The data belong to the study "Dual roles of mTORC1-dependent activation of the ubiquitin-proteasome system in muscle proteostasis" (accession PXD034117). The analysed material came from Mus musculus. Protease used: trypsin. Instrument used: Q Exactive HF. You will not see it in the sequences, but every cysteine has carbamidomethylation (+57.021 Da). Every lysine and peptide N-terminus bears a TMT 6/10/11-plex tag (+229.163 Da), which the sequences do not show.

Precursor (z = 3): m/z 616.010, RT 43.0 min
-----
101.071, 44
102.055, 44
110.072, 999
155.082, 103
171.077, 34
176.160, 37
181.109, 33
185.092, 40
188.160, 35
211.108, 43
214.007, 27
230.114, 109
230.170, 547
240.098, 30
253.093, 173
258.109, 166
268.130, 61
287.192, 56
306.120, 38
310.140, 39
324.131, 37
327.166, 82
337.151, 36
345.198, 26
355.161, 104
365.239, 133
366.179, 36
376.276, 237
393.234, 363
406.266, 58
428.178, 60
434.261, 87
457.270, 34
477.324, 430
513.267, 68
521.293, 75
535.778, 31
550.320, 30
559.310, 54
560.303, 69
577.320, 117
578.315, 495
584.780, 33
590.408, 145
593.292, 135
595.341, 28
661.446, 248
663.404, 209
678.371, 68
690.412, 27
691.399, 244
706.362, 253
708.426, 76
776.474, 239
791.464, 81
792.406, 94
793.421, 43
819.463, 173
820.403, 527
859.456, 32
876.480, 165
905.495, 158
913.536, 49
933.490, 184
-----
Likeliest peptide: YPSENLHDAITK, 0.99
Formula: C77[13C]8H134N18[15N]2O25 | Theoretical neutral mass: 1845.0038 Da | Intensity explained: 65% | Bond coverage: 10 of 11 | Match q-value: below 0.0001 | Neutral mass: 1845.008 Da | Stretches of unproven order: P2-S3
Ion assignments:
-----
101.071, 44 <?>
102.055, 44 <imm(E)>
110.072, 999 <imm(H)>
155.082, 103 <?>
171.077, 34 <?>
176.160, 37 <?>
181.109, 33 <?>
185.092, 40 <int(PS)>
188.160, 35 <?>
211.108, 43 <?>
214.007, 27 <?>
230.114, 109 <?>
230.170, 547 <whole tag>
240.098, 30 <?>
253.093, 173 <int(HD)>
258.109, 166 <?>
268.130, 61 <?>
287.192, 56 <y3-NH3++>
306.120, 38 <?>
310.140, 39 <?>
324.131, 37 <int(HDA)>
327.166, 82 <?>
337.151, 36 <?>
345.198, 26 <?>
355.161, 104 <?>
365.239, 133 <a1>
366.179, 36 <int(LHD)>
376.276, 237 <y1>
393.234, 363 <b1>
406.266, 58 <?>
428.178, 60 <int(PSEN)>
434.261, 87 <?>
457.270, 34 <y6++>
477.324, 430 <y2>
513.267, 68 <?>
521.293, 75 <?>
535.778, 31 <b7++>
550.320, 30 <?>
559.310, 54 <b3-H2O>
560.303, 69 <?>
577.320, 117 <b3>
578.315, 495 <?>
584.780, 33 <b8-NH3++>
590.408, 145 <y3>
593.292, 135 <b8++>
595.341, 28 <?>
661.446, 248 <y4>
663.404, 209 <?>
678.371, 68 <a4>
690.412, 27 <?>
691.399, 244 <?>
706.362, 253 <b4>
708.426, 76 <?>
776.474, 239 <y5>
791.464, 81 <?>
792.406, 94 <a5>
793.421, 43 <?>
819.463, 173 <?>
820.403, 527 <b5>
859.456, 32 <?>
876.480, 165 <?>
905.495, 158 <a6>
913.536, 49 <y6>
933.490, 184 <b6>
-----